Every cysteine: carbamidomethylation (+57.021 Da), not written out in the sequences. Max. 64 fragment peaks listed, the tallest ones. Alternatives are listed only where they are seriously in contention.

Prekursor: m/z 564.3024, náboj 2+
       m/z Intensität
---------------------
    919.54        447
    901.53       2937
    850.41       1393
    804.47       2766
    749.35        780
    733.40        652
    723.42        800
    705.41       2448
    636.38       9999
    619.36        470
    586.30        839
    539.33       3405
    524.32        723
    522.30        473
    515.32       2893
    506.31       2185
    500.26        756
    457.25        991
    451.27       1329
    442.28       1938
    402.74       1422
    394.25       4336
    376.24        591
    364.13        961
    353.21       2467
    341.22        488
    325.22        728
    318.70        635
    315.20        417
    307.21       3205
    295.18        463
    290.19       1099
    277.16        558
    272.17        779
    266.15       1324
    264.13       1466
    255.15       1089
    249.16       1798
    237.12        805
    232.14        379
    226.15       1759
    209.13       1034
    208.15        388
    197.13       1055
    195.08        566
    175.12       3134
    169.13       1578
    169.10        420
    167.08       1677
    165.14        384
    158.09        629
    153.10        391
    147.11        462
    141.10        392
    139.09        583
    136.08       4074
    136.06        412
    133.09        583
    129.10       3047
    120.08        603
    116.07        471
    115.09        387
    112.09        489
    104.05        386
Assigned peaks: y1+ (175.12), y2+ (232.14), y4+ (442.28), y5+ (539.33), y6+ (636.38), y6++ (318.70), y9++ (500.26), b2+ (226.15), b3+ (325.22), y1-NH3+ (158.09), y5-NH3+ (522.30), y6-NH3+ (619.36), y7-H3PO4+ (705.41), y7-H3PO4++ (353.21), y8-H3PO4+ (804.47), y8-H3PO4++ (402.74), y9-H3PO4+ (901.53), y9-H3PO4++ (451.27), b2-H2O+ (208.15), b2-NH3+ (209.13), b3-H2O+ (307.21), b4-H3PO4+ (394.25), parent-H3PO4++ (515.32), int. PV-CO (169.13), int. PV (197.13), int. PVS(+79.97) (364.13), Imm-R-NH3 (112.09)
Top candidate: KPVS(+79.97)PPPLGR
Reliability: almost certain
Mods: phosphorylation on S4 | Calculated mass: 1126.5900 Da | Protein: RNA exonuclease 3 (NCU08945, Q1K6R8) | Position in protein: 84-93 | Taxon: Neurospora crassa

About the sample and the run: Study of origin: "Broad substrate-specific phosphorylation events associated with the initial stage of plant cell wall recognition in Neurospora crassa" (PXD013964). The origin of the sample is Neurospora crassa. The sample: strain: FGSC 2489; genotype: wild type; medium: Vogel's salts, pre-grown on 2% sucrose; treatment: cellobiose; dose: 0.5%; time: 2 minute; extract: IMAC phosphopeptide enrichment. Digestion: trypsin. Measured on Q Exactive.